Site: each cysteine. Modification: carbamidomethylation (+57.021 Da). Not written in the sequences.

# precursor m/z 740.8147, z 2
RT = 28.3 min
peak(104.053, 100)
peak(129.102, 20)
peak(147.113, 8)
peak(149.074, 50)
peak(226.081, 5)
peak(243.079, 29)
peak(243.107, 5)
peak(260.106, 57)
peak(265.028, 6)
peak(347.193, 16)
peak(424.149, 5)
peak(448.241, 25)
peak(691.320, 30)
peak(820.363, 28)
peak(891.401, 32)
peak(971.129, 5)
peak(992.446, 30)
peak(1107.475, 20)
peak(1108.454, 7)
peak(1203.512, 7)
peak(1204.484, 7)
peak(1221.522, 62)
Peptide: MQNDTAENETAEK
Match confidence: firm, 99%
Runners-up: none
Mods: none | Chemical formula: C57H93N17O27S | Theoretical neutral mass: 1479.6148 Da | Error: +0.1 ppm | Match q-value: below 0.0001 | Measured neutral mass: 1479.615 Da | Residues the ladder does not order: M1-Q2, N8-E9, A11-E12
Fragment annotation:
imm M	104.05
y1-H2O+	129.10
y1+	147.11
b2-NH3+	243.08
int(QN)	243.11
b2+	260.11
y3+	347.19
y4+	448.24
y6+	691.32
y7+	820.36
y8+	891.40
y9+	992.45
y10+	1107.48
y11-H2O+	1203.51
y11-NH3+	1204.48
y11+	1221.52

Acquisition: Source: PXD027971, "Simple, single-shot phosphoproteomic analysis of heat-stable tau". The study's record names Macaca mulatta and Rattus norvegicus. Recorded for this sample: material: dorsolateral prefrontal cortex; time: 28.6 years of age; age group: aged; extract: heat-stable fraction, total lysate (unenriched). The sample was digested using trypsin. Mass spectrometer: Q Exactive.